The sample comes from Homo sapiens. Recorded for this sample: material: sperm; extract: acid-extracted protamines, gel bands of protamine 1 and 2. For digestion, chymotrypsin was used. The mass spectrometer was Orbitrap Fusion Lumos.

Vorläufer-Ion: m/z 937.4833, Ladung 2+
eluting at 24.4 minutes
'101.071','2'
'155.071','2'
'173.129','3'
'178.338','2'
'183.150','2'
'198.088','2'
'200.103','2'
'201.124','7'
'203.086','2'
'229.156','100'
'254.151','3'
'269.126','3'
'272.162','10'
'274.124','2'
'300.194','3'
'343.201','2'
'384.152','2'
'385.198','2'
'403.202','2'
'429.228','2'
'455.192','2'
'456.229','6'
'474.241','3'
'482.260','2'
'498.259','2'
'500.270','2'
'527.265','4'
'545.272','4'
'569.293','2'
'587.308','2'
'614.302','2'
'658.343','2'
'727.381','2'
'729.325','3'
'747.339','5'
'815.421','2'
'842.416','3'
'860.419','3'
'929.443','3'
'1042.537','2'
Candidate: SLAMAASDISLLDAQSAPL - secure, 99%
Modifications: none; Precursor mass error: +0.9 ppm; Share of listed intensity explained: 84%; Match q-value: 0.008; From protein: Beta-lactoglobulin (LGB, P02754); Organism: Bos taurus; Residues the ladder does not order: S1-L2, S7-D8, S10-S16, P18-L19
What each peak is: imm Q at 101.071 | a2 at 173.129 | int. AQ at 200.103 | b2 at 201.124 | int. AM at 203.086 | y2 at 229.156 | b3-H2O at 254.151 | b3 at 272.162 | int. AMA at 274.124 | y3 at 300.194 | b4 at 403.202 | b5-H2O at 456.229 | b5 at 474.241 | y5-NH3 at 498.259 | b6-H2O at 527.265 | b6 at 545.272 | y6-NH3 at 569.293 | b7-H2O at 614.302 | b8-H2O at 729.325 | b8 at 747.339 | b9-H2O at 842.416 | b9 at 860.419 | b10-H2O at 929.443 | b11-H2O at 1042.537